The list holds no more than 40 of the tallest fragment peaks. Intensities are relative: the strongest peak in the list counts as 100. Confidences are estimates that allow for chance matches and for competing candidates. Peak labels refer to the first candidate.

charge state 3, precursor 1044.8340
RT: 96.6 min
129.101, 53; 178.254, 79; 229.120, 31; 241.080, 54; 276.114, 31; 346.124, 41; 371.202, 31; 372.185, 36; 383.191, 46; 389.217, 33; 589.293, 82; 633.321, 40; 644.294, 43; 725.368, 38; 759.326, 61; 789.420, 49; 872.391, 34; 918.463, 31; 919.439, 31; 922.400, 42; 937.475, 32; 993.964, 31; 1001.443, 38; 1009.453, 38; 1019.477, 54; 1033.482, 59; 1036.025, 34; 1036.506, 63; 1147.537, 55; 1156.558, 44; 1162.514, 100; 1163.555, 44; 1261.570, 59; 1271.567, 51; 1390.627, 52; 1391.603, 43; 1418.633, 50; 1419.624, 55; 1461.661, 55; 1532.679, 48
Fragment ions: y3 389.217, y5 589.293, y7 789.420, y8 918.463, y9 1033.482, y10 1162.514, y11 1261.570, y12 1390.627, y13 1461.661, y14 1532.679, b5 644.294, b6 759.326, b7 872.391, b8 1019.477, y1-H2O 129.101, y3-H2O 371.202, y3-NH3 372.185, b2-H2O 241.080, b8-H2O 1001.443, b21-H2O^2 1163.555, internal DL 229.120, internal PVGE 383.191
Top candidate: (ac)-SEQKEDLFKPVGEAAAEVEDESIAEQNK
ID confidence: high
Other candidates: n/a
Mods: acetylation on the N-terminus; Formula: C133H210N34O53; Theoretical neutral mass: 3131.4782 Da; Order not shown by the fragments: S1-E5, K9-A14, S22-I23, A24-E25, Q26-K28

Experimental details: Sample conditions: organism: Saccharomyces cerevisiae. Digestion: trypsin. Fragmentation: HCD.